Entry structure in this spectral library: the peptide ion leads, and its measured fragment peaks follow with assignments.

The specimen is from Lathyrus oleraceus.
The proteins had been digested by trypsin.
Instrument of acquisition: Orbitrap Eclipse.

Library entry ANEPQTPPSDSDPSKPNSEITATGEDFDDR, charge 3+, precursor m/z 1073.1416
[129.10,56],[169.06,69] b2-NH3,[175.12,122] y1,[181.52,34],[186.09,106] b2,[198.12,33] int PQ-CO,[212.10,48] int PN,[226.12,268] int PQ,[283.14,39],[290.14,204] y2,
[298.10,60] b3-NH3,[299.17,33],[309.15,112] int PQT-H2O,[313.19,78] int PSK,[315.13,88] b3,[327.17,315] int PQT,[337.15,52],[397.17,71] int PPSD,[428.18,32] int PNSE,[438.20,43],
[502.18,64] int PSDSD,[540.24,46] b5,[552.24,151] y4,[581.22,37],[599.23,492] int PPSDSD,[606.25,45],[613.29,47] a6,[623.28,78] b6-H2O,[624.26,69] b6-NH3,[641.29,207] b6,
[667.27,51] y5,[700.28,67],[833.86,70] y15^2,[853.33,135] y7,[854.04,49],[859.71,144],[860.05,251],[893.40,45],[897.91,33] y16^2,[911.41,186],
[925.39,88],[954.38,136] y8,[962.76,58],[968.43,124] y27^3,[989.95,296],[1012.46,35],[1025.42,140] y9,[1090.98,69] y20^2,[1126.47,270] y10,[1192.01,32] y22^2,
[1239.55,108] y11,[1240.54,182] y23^2,[1280.06,96] y24-H2O^2,[1280.56,175] y24-NH3^2,[1289.07,999] y24^2,[1331.10,45],[1339.59,139] y25^2,[1340.09,249] y25^2 iso1,[1395.62,38],[1452.15,62] y27^2,
[1452.65,182] y27^2 iso1,[1455.63,59] y13,[1666.72,200] y15,[1978.91,57] y18
Chance of being right: 99%

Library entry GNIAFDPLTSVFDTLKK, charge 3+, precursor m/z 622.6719
[120.08,226] immonium F,[127.05,288],[129.10,133] y1-H2O,[144.08,44] a2,[147.11,72] y1,[155.05,341] b2-NH3,[157.13,77] int IA-CO,[172.07,728] b2,[183.11,44],[183.15,339] int PL-CO,
[185.09,52] int DP-CO,[185.13,74] int IA,[191.12,228] int AF-CO,[200.14,45],[211.14,180] int PL,[213.09,51] int DP,[219.11,88] int AF,[235.11,61] int FD-CO,[240.13,464],[257.16,108] a3,
[263.10,144] int FD,[266.15,108],[268.13,49] b3-NH3,[275.21,122] y2,[285.16,249] b3,[294.18,80] int PLT-H2O,[311.17,185],[312.19,142] int PLT,[326.17,89] int DPL,[334.14,154] int AFD,
[339.17,100] b4-NH3,[356.19,62] b4,[360.16,50] int FDP,[381.21,44],[388.29,45] y3,[427.22,58] int DPLT,[431.19,46] int AFDP,[447.23,51] int IAFD,[480.28,54],[489.34,170] y4,
[520.30,43],[604.37,113] y5,[615.86,203] y11-H2O^2,[616.36,221] y11-H2O^2 iso1,[624.86,951] y11^2,[625.37,999] y11^2 iso1,[645.33,71],[673.87,49],[682.38,194] y12^2,[682.88,256] y12^2 iso1,
[751.44,378] y6,[755.91,122] y13^2,[756.41,193] y13^2 iso1,[760.39,57],[791.43,151] y14^2,[791.93,255] y14^2 iso1,[850.50,198] y7,[937.54,553] y8,[1020.57,60] y9-H2O,[1038.58,919] y9,
[1151.67,176] y10,[1248.72,431] y11,[1363.75,97] y12,[1364.75,107] y12 iso1
Chance of being right: 99%

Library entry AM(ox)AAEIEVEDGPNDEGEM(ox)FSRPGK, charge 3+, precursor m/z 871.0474
[127.09,67],[138.05,999],[143.08,70] int AA,[155.08,155] b2-CH4SO,[202.05,277],[215.14,83] int EI-CO,[219.08,690] b2,[226.12,75] b3-CH4SO,[243.13,117] int EI,[272.12,135] int AAE,
[290.12,813] b3,[301.19,303] y3,[318.11,81],[333.16,101] a4,[361.15,231] b4,[372.18,84] int EIE,[385.21,68] int AAEI,[419.16,111] int M(ox)AAE,[426.20,124] b5-CH4SO,[443.21,86] int AEIE,
[457.29,108] y4,[471.24,71] int EIEV,[490.20,250] b5,[514.25,114],[539.28,75] b6-CH4SO,[544.32,166] y5,[603.28,101] b6,[691.39,164] y6,[732.32,79] b7,[736.84,221] y14-CH4SO^2,
[740.33,152] y13^2,[768.84,627] y14^2,[774.43,92] y7-CH4SO,[794.36,88] y15-CH4SO^2,[826.35,216] y15^2,[838.42,144] y7,[857.38,79],[858.88,69] y16-CH4SO^2,[881.87,114] y16-H2O^2,[890.87,293] y16^2,
[908.41,99] y17-CH4SO^2,[940.41,289] y17^2,[960.49,169] y9-CH4SO,[964.42,85],[972.93,170] y18-CH4SO^2,[995.92,153] y18-H2O^2,[1004.93,512] y18^2,[1024.48,302] y9,[1029.48,169] y19-CH4SO^2,[1061.47,402] y19^2,
[1089.53,138] y10-CH4SO,[1094.00,88] y20-CH4SO^2,[1116.99,106] y20-H2O^2,[1125.99,289] y20^2,[1153.52,255] y10,[1161.51,241] y21^2,[1165.03,193] y22-CH4SO^2,[1197.03,326] y22^2,[1268.55,94] y11,[1415.65,77] y13-CH4SO,
[1472.67,136] y14-CH4SO,[1479.65,129] y13,[1536.67,255] y14,[1651.70,97] y15
Chance of being right: 99%